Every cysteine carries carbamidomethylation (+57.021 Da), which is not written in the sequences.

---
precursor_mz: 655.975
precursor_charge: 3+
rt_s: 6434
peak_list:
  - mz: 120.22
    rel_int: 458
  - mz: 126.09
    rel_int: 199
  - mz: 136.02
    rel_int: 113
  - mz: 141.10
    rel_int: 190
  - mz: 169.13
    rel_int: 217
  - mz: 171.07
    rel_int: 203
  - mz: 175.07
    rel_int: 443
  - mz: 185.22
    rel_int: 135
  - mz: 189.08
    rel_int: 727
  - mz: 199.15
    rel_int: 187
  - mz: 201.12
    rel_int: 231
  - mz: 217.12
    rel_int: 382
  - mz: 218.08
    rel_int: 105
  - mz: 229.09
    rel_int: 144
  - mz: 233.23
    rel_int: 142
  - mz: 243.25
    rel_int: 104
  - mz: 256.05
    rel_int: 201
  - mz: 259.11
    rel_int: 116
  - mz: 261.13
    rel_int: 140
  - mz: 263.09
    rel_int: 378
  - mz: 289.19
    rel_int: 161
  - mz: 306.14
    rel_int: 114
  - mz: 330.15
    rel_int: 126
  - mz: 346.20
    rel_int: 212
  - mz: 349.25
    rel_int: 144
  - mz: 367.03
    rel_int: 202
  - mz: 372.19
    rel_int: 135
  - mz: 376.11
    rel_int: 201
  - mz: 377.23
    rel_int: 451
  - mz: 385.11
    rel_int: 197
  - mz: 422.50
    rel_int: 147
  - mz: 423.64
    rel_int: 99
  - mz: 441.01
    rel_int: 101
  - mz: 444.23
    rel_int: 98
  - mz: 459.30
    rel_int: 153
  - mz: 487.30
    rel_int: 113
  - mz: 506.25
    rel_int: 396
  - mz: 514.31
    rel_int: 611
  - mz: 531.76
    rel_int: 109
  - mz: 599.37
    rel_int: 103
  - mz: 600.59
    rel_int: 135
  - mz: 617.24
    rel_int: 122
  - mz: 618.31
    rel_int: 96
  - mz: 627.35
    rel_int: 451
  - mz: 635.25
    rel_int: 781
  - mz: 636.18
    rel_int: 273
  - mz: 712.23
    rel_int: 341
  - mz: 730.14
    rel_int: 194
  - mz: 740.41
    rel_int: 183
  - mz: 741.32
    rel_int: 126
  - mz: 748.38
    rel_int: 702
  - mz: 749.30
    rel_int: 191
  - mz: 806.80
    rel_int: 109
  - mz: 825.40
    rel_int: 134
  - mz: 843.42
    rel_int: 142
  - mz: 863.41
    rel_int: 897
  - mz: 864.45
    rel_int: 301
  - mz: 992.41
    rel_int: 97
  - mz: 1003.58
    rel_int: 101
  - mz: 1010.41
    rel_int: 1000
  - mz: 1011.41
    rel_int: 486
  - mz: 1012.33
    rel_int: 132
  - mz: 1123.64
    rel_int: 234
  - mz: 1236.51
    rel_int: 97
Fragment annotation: imm. F at 120.22 | y1 at 175.07 | a2 at 189.08 | b2-18 at 199.15 | b2 at 217.12 | y2-17 at 289.19 | y2 at 306.14 | y3 at 377.23 | b4 at 385.11 | b8^2+ at 422.50 | a5 at 444.23 | y4 at 506.25 | y5-18 at 617.24 | y5 at 635.25 | y5 M+1 at 636.18 | b7-18 at 712.23 | y6 at 748.38 | y6 M+1 at 749.30 | b8-18 at 825.40 | b8 at 843.42 | y7 at 863.41 | y7 M+1 at 864.45 | y8 at 1010.41 | y8 M+1 at 1011.41 | y9 at 1123.64 | y10 at 1236.51
First choice: SEPASEELLFDIEEAMR (prob. 99%)
Calculated mass: 1964.9037 Da; Cleavages seen: 12 of 16; From protein: Metal-sulfur cluster biosynthetic enzyme (MSMEI_3048, I7G1B3); Location: 2-18; Taxon: Mycolicibacterium smegmatis; Order not fixed by the main ion series: S1-E2, P3-A4, S5-E7

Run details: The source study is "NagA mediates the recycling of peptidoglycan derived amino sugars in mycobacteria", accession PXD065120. Species of origin: Mycolicibacterium smegmatis. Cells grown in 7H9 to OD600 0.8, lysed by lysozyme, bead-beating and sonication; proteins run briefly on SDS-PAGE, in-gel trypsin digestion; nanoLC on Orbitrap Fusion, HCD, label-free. Experimental condition: material: whole cells; medium: Middlebrook 7H9; time: mid-exponential phase (OD600 0.8); genotype: nagA deletion mutant. Cleaved with trypsin. Spectrometer: Orbitrap Fusion. MS2 resolution: low (0.5 m/z tolerance).